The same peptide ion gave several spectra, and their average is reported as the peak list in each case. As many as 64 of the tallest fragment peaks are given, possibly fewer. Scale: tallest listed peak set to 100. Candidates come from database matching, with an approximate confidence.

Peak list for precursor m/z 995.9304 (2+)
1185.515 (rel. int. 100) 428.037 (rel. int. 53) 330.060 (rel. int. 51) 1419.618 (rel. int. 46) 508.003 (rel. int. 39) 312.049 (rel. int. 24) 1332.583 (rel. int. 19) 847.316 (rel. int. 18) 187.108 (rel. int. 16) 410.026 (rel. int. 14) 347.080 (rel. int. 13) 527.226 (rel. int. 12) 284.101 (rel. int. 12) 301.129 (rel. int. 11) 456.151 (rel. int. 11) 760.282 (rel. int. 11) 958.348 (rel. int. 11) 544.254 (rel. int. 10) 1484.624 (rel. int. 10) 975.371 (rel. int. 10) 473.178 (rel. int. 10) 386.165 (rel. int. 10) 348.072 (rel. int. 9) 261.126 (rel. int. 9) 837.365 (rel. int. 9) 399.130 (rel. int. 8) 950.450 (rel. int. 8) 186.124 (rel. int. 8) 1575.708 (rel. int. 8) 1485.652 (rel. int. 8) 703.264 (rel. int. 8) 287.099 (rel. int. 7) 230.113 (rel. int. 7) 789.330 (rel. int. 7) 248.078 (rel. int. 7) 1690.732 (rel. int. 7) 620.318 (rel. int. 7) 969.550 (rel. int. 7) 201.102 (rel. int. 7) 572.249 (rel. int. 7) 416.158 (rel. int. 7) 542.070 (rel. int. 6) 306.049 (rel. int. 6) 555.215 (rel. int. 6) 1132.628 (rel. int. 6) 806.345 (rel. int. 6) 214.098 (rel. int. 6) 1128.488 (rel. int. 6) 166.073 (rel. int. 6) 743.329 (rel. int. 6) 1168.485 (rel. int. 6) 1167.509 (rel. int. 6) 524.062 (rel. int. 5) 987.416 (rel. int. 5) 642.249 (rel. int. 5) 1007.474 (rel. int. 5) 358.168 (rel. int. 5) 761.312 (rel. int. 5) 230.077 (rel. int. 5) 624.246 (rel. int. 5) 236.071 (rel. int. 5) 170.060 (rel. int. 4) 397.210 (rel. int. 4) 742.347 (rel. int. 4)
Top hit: WNDGVSFPIQSGHGC[+57.0215]LGC[+57.0215] [very high, 99%]
PTMs: carbamidomethylation on C15 and carbamidomethylation on C18
Elemental formula: C85H123N25O27S2
Calculated mass: 1989.8462 Da
Organism: Escherichia coli
Labelled peaks:
| m/z | ion |
|---|---|
| 1185.515 | y11 |
| 1419.618 | y13 |
| 1332.583 | y12 |
| 847.316 | y8 |
| 187.108 | int VS |
| 284.101 | b2-NH3 |
| 301.129 | b2 |
| 456.151 | b4-NH3 |
| 760.282 | y7 |
| 958.348 | y9-NH3 |
| 544.254 | a5 |
| 975.371 | y9 |
| 473.178 | b4 |
| 386.165 | int NDGV |
| 837.365 | y16-NH3++ |
| 399.130 | b3-NH3 |
| 1575.708 | y15 |
| 703.264 | y6 |
| 287.099 | int NDG |
| 789.330 | b7-NH3 |
| 1690.732 | y16 |
| 620.318 | int PIQSGH |
| 572.249 | b5 |
| 416.158 | b3 |
| 555.215 | b5-NH3 |
| 806.345 | b7 |
| 1168.485 | y11-NH3 |
| 1167.509 | y11-H2O |
| 987.416 | precursor-NH3++ |
| 642.249 | b6-NH3 |
| 230.077 | int ND |
| 236.071 | y2 |

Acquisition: The sample was taken from Escherichia coli. The technique used to fragment the peptides was HCD.